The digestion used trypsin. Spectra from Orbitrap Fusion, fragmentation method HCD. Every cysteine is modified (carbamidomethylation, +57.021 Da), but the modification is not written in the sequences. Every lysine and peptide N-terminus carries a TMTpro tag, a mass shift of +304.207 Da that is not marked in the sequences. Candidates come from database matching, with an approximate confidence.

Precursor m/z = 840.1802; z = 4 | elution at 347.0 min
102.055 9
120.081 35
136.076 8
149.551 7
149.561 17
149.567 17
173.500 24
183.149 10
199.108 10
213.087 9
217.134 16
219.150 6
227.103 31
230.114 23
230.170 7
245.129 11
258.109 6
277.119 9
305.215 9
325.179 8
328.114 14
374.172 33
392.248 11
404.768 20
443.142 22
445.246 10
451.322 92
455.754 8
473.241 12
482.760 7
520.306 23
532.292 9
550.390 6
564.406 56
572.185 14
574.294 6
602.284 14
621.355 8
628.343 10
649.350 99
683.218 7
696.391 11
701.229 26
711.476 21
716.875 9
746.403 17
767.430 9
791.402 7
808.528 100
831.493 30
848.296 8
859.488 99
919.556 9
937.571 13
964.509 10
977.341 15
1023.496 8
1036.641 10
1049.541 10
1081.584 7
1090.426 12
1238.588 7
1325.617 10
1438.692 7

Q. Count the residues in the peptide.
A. 23 residues.

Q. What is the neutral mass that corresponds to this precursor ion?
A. In daltons, 3356.692, from (m/z − 1.00728) × 4.

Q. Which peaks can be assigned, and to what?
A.
immonium E: 102.055
immonium F: 120.081
internal EP-CO: 199.108
internal PD: 213.087
internal PF-CO: 217.134
internal EP: 227.103
internal QE-CO: 230.114
internal PF: 245.129
internal QE: 258.109
internal EF: 277.119
intact tag: 305.215
internal PDD: 328.114
internal PEF: 374.172
b1: 392.248
y4(2+): 404.768
internal PDDD: 443.142
y1: 451.322
internal PEFV: 473.241
b2: 520.306
y2: 564.406
internal PDDDE: 572.185
internal PEFVE: 602.284
a3: 621.355
b3: 649.350
internal PDDDEE: 701.229
y3: 711.476
b4: 746.403
y4: 808.528
a5: 831.493
b5: 859.488
y5-H2O: 919.556
y5: 937.571
y6: 1036.641

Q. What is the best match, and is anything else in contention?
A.
1) SQEPLPDDDEEFELPEFVEPFLK: 99%

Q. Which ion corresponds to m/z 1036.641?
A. m/z 1036.641 is y6: the last 6 residues (VEPFLK), charge 1+.